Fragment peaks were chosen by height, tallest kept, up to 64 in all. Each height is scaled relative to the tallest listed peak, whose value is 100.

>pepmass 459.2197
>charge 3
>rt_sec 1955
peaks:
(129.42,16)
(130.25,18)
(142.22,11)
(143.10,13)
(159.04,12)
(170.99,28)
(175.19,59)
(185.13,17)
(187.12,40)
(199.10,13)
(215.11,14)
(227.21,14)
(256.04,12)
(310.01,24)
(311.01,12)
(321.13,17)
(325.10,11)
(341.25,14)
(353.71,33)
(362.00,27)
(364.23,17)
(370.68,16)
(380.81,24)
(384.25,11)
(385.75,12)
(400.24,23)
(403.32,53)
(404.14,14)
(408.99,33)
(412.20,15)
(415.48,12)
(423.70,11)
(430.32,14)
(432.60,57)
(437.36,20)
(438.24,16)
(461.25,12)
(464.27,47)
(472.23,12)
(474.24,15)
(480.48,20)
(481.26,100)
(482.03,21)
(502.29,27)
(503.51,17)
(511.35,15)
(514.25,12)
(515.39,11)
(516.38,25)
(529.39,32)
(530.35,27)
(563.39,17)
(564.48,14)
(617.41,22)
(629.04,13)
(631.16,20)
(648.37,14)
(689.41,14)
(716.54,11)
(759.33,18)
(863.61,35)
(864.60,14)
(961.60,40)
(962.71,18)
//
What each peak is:
175.19: y1
415.48: y8^2
516.38: y10^2
130.25: b1
187.12: b2
310.01: b7^2
159.04: a2
Peptide: [Acetyl]-SGASSDASTLANPR, 0.40 / DRDDEQTILDR, 0.30
Another sequence also explains some of the peaks.
Observed mass: 1374.637 Da

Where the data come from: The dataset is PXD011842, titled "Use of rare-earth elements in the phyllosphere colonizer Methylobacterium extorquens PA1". Origin (species): Methylorubrum extorquens PA1. Experimental condition: strain: PA1; material: bacterial cells. Peptides were produced with trypsin as the protease. Fragmentation was carried out by HCD, with Orbitrap Fusion as the instrument. Low-resolution MS/MS; allow 0.5 m/z on fragment masses.